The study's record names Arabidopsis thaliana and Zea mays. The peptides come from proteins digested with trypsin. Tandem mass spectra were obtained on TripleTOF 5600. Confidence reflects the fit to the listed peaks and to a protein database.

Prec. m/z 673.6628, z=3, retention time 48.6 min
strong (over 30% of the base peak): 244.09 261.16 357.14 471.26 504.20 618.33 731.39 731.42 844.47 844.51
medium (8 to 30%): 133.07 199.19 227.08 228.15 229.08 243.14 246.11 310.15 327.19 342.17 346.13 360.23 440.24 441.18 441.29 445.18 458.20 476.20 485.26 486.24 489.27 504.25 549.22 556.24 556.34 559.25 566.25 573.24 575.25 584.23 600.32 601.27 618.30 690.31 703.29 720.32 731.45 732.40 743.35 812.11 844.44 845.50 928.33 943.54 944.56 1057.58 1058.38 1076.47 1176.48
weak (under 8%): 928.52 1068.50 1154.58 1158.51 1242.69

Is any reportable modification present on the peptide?
Yes. Modification(s): acetylation on the N-terminus.

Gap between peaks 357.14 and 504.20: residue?
The observed gap, 147.06, agrees with the residue mass of phenylalanine (F), 147.07.

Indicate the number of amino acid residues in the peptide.
A total of 18 residues.

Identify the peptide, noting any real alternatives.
{"(ac)-ADQFADSANNVIIEEVNK": "99%"}

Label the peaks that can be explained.
| m/z | ion |
|---|---|
| 229.08 | b2+ |
| 243.14 | y2-H2O+ |
| 244.09 | int. DQ |
| 261.16 | y2+ |
| 357.14 | b3+ |
| 360.23 | y3+ |
| 471.26 | y4-H2O+ |
| 485.26 | int. IIEE |
| 489.27 | y4+ |
| 504.20 | b4+ |
| 575.25 | b5+ |
| 600.32 | y5-H2O+ |
| 601.27 | y5-NH3+ |
| 618.30 | y5+ |
| 731.39 | y6+ |
| 732.40 | y6+ isotope |
| 844.47 | y7+ |
| 943.54 | y8+ |
| 1057.58 | y9+ |
| 1058.38 | b10-H2O+ |
| 1154.58 | y10-NH3+ |
| 1158.51 | b11-NH3+ |
| 1242.69 | y11+ |

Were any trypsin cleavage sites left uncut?
Missed sites: 0.

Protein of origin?
DNA-binding protein S1FA2 (S1FA2_0, A0A8J8XBR5, Zea mays), residues 2 to 19 (shared; other genes: 1).